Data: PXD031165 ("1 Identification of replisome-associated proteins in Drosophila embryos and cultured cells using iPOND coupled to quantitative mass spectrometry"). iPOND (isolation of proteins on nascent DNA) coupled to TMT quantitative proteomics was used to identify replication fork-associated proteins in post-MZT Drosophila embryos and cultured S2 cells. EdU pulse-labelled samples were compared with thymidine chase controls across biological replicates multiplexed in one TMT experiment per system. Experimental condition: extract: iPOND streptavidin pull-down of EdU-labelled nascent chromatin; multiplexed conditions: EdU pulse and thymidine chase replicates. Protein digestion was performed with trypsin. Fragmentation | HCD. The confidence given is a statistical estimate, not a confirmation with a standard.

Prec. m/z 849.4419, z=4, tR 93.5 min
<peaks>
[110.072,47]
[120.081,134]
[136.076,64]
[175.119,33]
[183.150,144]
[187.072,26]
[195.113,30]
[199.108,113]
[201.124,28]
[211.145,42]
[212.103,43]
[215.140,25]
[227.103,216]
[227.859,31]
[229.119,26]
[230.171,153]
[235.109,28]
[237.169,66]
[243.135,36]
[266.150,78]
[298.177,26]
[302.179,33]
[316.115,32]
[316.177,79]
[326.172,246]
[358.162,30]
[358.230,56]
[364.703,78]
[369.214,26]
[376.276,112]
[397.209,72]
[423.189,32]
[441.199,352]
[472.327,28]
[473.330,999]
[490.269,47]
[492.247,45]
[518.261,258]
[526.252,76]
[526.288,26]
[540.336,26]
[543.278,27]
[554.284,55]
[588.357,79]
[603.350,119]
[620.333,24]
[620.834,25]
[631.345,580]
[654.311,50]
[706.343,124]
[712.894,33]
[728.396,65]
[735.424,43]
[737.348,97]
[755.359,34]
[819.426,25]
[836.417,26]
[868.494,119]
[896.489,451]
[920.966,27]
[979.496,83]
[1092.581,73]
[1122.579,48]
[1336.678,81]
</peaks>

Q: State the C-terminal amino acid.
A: K, lysine.

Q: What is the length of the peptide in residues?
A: Residues: 26.

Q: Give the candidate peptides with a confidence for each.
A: (tmt)-QC(cam)LPPAPEVDIPIDAEQTVLEDFDPK(tmt)
Conf.: firm

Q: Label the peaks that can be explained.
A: 120.081 F immonium, 183.150 int LP-28, 187.072 int DA, 195.113 int PP, 199.108 int PE-28, 201.124 int TV, 211.145 int LP, 215.140 int LE-28, 227.103 int PE, 229.119 int EV, 230.171 tag ion, 237.169 y(2)^2+, 243.135 int LE, 266.150 int PPA, 316.115 int DAE, 326.172 int PEV, 358.162 int LED, 358.230 b(1), 376.276 y(1), 397.209 int APEV, 441.199 int PEVD, 473.330 y(2), 490.269 a(2), 492.247 int PPAPE, 518.261 b(2), 526.252 int PIDAE, 554.284 int PEVDI, 588.357 y(3), 603.350 a(3), 631.345 b(3), 654.311 int PIDAEQ, 728.396 b(4), 735.424 y(4), 868.494 a(6), 896.489 b(6), 979.496 y(6), 1092.581 y(7), 1122.579 b(8), 1336.678 b(10)

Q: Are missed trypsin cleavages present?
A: None were missed.

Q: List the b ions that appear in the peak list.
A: b1, b2, b3, b4, b6, b8 and b10.

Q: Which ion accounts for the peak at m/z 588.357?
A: The ion y(3) accounts for m/z 588.357: the last 3 residues (DPK), charge 1+.

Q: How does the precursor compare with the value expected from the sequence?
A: Error -1.0 ppm vs. calculated m/z 849.4428.